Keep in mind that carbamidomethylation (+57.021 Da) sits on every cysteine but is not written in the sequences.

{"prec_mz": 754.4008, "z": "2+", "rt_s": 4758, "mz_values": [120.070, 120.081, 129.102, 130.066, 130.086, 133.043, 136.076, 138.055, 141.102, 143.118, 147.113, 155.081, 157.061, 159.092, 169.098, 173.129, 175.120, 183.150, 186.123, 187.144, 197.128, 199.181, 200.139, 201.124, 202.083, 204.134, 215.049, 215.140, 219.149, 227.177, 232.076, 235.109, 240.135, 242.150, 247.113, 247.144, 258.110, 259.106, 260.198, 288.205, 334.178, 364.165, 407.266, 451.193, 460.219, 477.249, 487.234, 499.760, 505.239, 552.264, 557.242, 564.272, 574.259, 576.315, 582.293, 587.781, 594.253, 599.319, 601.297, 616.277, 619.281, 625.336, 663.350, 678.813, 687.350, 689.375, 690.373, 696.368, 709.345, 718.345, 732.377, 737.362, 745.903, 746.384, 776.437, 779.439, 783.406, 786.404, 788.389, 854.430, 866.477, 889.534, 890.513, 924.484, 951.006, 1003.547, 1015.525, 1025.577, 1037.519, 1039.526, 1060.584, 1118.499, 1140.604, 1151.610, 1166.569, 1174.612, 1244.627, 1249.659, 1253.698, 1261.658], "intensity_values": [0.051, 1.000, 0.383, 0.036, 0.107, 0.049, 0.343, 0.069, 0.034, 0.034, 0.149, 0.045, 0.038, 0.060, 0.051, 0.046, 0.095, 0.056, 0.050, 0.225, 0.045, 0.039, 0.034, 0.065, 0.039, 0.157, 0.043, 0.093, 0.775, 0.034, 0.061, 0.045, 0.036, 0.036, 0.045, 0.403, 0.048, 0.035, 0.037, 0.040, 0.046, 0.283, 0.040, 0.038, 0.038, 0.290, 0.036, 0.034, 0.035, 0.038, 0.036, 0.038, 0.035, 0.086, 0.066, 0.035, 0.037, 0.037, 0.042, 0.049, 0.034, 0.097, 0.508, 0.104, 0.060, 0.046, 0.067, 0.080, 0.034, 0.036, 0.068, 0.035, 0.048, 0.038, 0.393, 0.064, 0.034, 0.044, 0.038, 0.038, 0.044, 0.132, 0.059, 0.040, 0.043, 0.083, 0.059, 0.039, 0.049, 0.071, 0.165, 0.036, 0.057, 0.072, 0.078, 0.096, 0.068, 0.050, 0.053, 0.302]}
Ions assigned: 120.081 (Imm-F), 129.102 (y1-H2O+), 130.086 (y1-NH3+), 133.043 (Imm-C(cam)), 147.113 (y1+), 173.129 (IS-CO internal), 186.123 (y2-H2O+), 199.181 (LI-CO internal), 201.124 (IS internal), 202.083 (SN internal), 204.134 (y2+), 219.149 (a2+), 227.177 (LI internal), 235.109 (FS internal), 247.144 (b2+), 259.106 (SNG internal), 334.178 (b3+), 364.165 (y3+), 460.219 (y4-NH3+), 477.249 (y4+), 487.234 (b5-H2O+), 505.239 (b5+), 576.315 (y5+), 619.281 (b6+), 663.350 (y6+), 732.377 (b7+), 776.437 (y7+), 1003.547 (y9+), 1060.584 (y10+), 1174.612 (y11+), 1244.627 (y12-NH3+), 1261.658 (y12+)
Best hit: VFSNGNLISVLCGK
Certainty: almost certain
Error: +0.4 ppm | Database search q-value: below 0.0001 | Organism: Dicentrarchus labrax

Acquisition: Taxon: Dicentrarchus labrax. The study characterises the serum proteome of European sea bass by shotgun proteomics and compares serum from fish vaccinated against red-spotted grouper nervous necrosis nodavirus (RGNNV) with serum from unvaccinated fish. Sample details: material: blood serum. Enzyme: trypsin. Mass spectrometer: Orbitrap Exploris 480.